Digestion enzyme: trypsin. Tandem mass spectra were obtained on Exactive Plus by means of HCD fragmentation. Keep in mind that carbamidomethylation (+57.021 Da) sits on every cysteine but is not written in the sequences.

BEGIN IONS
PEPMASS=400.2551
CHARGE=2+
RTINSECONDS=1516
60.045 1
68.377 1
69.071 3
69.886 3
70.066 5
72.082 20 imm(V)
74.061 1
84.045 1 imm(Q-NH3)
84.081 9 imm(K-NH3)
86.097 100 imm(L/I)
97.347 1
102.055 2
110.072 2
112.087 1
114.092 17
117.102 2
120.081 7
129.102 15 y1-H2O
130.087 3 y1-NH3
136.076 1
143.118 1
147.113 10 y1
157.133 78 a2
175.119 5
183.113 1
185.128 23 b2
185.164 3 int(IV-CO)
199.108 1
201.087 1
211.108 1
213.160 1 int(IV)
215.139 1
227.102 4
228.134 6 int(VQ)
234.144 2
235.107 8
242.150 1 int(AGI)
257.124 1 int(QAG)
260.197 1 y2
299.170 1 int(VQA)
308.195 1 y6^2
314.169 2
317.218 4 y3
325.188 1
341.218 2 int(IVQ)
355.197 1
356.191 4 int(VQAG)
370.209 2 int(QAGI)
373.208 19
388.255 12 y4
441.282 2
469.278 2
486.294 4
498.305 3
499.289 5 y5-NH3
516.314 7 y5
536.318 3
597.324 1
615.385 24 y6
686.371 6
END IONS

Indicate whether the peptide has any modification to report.
Nope.

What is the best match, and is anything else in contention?
AIVQAGIK
Confidence: 0.99

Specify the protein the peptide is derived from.
DNA-directed RNA polymerase subunit beta' (rpoC, Q2RFP0), residues 833 to 840; the same sequence is also encoded elsewhere (other genes: 1).

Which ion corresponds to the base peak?
The ion at m/z 86.097 is imm(L/I), corresponding to the immonium ion of leucine or isoleucine.

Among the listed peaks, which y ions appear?
y1, y2, y3, y4, y5 and y6.